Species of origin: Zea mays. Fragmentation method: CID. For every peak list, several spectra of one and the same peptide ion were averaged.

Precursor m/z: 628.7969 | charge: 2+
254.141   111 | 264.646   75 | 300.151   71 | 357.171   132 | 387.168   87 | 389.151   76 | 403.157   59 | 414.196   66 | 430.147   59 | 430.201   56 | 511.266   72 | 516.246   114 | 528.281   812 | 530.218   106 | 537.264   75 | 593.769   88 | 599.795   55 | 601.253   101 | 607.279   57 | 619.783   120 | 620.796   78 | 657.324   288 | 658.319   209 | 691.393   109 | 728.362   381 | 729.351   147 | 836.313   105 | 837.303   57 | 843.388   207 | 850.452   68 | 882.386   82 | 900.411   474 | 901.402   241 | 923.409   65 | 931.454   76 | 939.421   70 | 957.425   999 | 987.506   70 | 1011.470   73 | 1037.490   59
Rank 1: [Acetyl]-GSLGGDAEPQGAR
Match probability: 99%
Molecular formula: C50H81N17O21; Calculated mass: 1255.5793 Da; Share of listed intensity explained: 68%
Annotated peaks: 528.281: y5, 657.324: y6, 728.362: y7, 843.388: y8, 900.411: y9, 957.425: y10, 300.151: b3, 357.171: b4, 414.196: b5, 511.266: y5-NH3, 882.386: y9-H2O, 939.421: y10-H2O, 619.783: p-H2O++, 658.319: y6 13C, 901.402: y9 13C